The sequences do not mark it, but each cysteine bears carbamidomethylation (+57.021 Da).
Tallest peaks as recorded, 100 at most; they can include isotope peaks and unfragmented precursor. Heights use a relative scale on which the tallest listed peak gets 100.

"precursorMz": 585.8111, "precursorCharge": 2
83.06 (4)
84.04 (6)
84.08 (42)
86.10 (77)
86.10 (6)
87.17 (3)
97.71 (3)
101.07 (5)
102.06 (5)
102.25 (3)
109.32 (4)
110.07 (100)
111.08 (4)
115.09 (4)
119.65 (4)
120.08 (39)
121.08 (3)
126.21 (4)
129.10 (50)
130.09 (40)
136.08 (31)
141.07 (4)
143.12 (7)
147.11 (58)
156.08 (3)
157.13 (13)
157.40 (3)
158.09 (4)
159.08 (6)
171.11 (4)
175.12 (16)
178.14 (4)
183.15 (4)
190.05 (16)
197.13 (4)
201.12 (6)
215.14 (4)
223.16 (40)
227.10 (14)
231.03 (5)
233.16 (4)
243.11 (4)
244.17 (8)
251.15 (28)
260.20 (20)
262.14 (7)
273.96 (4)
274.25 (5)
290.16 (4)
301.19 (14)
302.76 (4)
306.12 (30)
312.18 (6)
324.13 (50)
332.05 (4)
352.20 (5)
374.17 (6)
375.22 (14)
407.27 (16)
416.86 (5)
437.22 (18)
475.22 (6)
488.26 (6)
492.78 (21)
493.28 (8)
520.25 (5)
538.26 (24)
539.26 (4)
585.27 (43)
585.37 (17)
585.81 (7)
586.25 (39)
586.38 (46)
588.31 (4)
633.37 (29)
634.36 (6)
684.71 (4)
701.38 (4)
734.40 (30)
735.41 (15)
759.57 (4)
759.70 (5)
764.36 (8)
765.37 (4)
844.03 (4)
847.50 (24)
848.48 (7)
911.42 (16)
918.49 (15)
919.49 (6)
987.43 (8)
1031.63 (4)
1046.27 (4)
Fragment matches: 147.11 is y1; 260.20 is y2; 407.27 is y3; 633.37 is y5; 734.40 is y6; 847.50 is y7; 492.78 is y8 2+; 324.13 is b3; 437.22 is b4; 538.26 is b5; 764.36 is b7; 911.42 is b8; 129.10 is y1-H2O; 130.09 is y1-NH3; 306.12 is b3-H2O; 520.25 is b5-H2O; 159.08 is a2; 585.81 is p 2+; 197.13 is internal LT-H2O; 215.14 is internal LT; 223.16 is internal HL-CO; 227.10 is internal PE; 251.15 is internal HL; 352.20 is internal HLT; 374.17 is internal PEF; 475.22 is internal TPEF; 84.04 is E-H2O immonium; 84.08 is K-NH3 immonium; 86.10 is L/I immonium; 102.06 is E immonium; 110.07 is H immonium; 120.08 is F immonium; 111.08 is H immonium M+1; 121.08 is F immonium M+1; 493.28 is y8 2+ M+1; 634.36 is y5 M+1; 735.41 is y6 M+1; 765.37 is b7 M+1
Match: GEHLTPEFLK - 99%
Modifications: none
Chemical formula: C54H83N13O16
Calculated mass: 1169.6081 Da
Precursor mass error: -0.4 ppm
Bond coverage: 7 of 9
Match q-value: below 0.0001
Neutral mass: 1169.608 Da

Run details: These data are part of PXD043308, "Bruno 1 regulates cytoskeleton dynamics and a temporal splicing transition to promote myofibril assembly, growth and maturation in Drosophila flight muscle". Organism: Drosophila melanogaster. Proteolysis: trypsin. Setup: Q Exactive HF, HCD.